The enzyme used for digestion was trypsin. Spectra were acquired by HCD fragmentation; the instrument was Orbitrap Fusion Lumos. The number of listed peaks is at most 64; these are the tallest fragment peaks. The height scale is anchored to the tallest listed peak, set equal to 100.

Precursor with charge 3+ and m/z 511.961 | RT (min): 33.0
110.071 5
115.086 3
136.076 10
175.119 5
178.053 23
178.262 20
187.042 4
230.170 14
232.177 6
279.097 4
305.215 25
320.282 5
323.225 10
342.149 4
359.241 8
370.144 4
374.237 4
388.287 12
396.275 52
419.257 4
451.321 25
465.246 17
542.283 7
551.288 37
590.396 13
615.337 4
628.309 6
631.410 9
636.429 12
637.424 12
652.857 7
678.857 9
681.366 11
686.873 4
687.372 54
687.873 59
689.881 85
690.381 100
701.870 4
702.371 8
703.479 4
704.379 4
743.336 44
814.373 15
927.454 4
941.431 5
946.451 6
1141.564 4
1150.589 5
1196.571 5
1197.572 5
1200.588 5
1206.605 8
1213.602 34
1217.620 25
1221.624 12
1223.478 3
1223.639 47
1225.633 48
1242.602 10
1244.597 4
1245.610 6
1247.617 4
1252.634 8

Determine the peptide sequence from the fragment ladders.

The precursor ion at m/z 511.961 carries charge 3+, so its neutral mass is 1532.861 Da.

From a start of one proton (1.007), the b ions read from the N-terminal end:
b1 465.246: +464.239 = C(+57.02) with the terminal +304.21
b2 628.309: +163.063 = Y
b3 743.336: +115.027 = D
b4 814.373: +71.037 = A
b5 927.454: +113.081 = L/I
Step from the last b ion to MH+ less water: 588.40 = a gap (could be K(+304.21) + R, in either order)

From these steps alone: [TMTpro]-C[Carbamidomethyl]YDAL(588.40 Da). Leu and Ile weigh the same, so both are written L.

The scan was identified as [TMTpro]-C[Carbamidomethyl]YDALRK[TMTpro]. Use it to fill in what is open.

RK[TMTpro] weighs 588.403, for the gap of 588.40.
Whole peptide: calculated 1532.863 Da, measured 1532.861.

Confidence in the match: very high, 99%
Peaks accounted for: 451.321 (y1), 396.275 (y4++), 465.246 (b1), 628.309 (b2), 743.336 (b3), 814.373 (b4), 927.454 (b5), 542.283 (b6++), 590.396 (y2-NH3), 703.479 (y3-NH3), 136.076 (imm Y), 305.215 (cleaved tag)